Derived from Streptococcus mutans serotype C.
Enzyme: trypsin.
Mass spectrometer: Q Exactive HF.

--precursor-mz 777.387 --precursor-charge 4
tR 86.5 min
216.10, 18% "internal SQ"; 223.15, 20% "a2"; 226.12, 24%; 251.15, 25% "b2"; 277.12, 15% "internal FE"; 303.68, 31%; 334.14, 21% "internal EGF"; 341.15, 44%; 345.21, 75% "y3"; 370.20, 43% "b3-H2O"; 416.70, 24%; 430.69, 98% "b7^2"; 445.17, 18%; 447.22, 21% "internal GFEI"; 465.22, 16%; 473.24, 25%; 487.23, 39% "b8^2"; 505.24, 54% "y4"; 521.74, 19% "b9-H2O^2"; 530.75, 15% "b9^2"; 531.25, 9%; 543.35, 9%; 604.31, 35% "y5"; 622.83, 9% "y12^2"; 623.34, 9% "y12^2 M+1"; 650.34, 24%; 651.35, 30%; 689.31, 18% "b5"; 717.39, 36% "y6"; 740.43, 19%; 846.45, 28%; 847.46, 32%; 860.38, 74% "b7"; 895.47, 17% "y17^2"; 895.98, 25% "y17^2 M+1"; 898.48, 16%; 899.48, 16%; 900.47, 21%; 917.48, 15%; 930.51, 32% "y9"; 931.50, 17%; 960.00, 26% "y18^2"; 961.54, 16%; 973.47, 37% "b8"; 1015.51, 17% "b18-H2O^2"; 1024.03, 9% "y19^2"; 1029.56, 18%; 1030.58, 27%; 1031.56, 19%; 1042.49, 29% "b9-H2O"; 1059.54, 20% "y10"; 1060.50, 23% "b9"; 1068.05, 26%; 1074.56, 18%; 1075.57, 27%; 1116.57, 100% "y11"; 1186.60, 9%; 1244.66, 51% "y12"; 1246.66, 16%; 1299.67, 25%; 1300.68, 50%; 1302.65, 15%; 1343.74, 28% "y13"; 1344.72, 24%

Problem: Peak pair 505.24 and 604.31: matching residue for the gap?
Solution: The gap equals 99.07 and corresponds to valine (V), which has a residue mass of 99.07.

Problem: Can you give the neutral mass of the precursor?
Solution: It comes to 3105.519 Da, via (m/z − 1.00728) × 4.

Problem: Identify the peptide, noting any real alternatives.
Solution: {"HIHWDGNLSQEGFEIVKGEGGVIVC(+57.02)PTK": "very strong"}
Looks chimeric with: AGKPGASFLSIPQDITDSPVTVK (3+, m/z 776.76): y5 543.35, y8 846.45, y10 1074.56, y12 1299.67